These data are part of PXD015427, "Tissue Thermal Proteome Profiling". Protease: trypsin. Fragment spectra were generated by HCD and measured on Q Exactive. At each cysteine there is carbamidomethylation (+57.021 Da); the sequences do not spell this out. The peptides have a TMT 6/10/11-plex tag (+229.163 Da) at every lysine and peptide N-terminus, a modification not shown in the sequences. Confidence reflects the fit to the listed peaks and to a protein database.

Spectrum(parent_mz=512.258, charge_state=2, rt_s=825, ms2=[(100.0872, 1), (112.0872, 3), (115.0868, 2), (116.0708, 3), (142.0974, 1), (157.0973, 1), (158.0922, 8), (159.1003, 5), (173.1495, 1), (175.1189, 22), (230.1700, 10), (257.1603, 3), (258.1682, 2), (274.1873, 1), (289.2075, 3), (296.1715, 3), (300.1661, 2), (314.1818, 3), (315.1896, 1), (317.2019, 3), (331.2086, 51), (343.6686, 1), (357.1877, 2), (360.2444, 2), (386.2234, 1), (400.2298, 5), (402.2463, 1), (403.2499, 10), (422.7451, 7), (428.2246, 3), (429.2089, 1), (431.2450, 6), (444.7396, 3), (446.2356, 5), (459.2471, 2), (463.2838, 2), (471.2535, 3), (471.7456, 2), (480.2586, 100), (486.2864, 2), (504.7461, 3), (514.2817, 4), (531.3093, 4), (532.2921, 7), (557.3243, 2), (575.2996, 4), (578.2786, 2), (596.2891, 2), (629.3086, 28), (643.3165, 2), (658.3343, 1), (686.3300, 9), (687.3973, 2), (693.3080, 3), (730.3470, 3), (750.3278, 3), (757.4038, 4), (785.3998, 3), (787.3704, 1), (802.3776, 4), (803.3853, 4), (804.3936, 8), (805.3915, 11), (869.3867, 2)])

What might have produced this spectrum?
SNM(+15.99)N(+0.98)GVR (firm)

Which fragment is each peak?
175.1189	y1
274.1873	y2
331.2086	y3
446.2356	y4
317.2019	b1
431.2450	b2
578.2786	b3
693.3080	b4
750.3278	b5
158.0922	y1-NH3
257.1603	y2-NH3
314.1818	y3-NH3
428.2246	y4-H2O
429.2089	y4-NH3
643.3165	y6-CH4SO
514.2817	b3-CH4SO
629.3086	b4-CH4SO
686.3300	b5-CH4SO
785.3998	b6-CH4SO
289.2075	a1
403.2499	a2
480.2586	precursor-CH4SO++
112.0872	immonium R-NH3
230.1700	intact tag

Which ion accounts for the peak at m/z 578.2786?
At m/z 578.2786 the ion is b3, which denotes the first 3 residues (SNM), charge 1+.

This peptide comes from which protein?
Protein O-GlcNAcase (Oga, Q8VIJ5), residues 334 to 340 (other genes whose proteins hold it: 1).

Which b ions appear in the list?
b1, b2, b3, b4 and b5.